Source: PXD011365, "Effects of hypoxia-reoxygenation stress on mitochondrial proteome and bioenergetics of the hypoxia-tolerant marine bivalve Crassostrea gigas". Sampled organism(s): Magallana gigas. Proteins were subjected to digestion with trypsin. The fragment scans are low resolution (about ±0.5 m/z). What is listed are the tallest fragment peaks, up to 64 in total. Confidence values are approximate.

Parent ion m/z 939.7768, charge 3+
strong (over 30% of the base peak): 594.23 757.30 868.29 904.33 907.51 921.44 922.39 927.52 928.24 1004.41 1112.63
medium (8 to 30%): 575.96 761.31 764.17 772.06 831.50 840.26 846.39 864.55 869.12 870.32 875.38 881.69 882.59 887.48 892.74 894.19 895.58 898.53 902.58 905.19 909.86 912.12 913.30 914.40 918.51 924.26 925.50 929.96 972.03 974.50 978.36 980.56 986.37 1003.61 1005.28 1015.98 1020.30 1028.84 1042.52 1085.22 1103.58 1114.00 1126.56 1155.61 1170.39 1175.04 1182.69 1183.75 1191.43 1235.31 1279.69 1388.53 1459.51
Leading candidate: LQSFDGINEPSSLATSQDGLYSASSSR
How sure: near certain
Precursor mass error: -0.5 ppm; Cleavages seen: 11 of 26; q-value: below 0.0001; Measured neutral mass: 2816.309 Da; Residues whose order the peaks leave open: L1-D5, G6-I7, P10-Q17, S22-A23, S25-R27
Fragment matches: 594.23 -> y6, 757.30 -> y7, 761.31 -> b7, 772.06 -> y15^2+ or b15-18^2+, 875.38 -> b8, 907.51 -> y18^2+, 927.52 -> y9, 972.03 -> y19^2+, 974.50 -> b19^2+, 986.37 -> b9-18, 1004.41 -> b9, 1005.28 -> b9 iso1, 1028.84 -> y20^2+, 1042.52 -> y10, 1103.58 -> b21-18^2+, 1112.63 -> b21^2+, 1114.00 -> y22^2+, 1182.69 -> b23-18^2+, 1191.43 -> b23^2+, 1235.31 -> b24^2+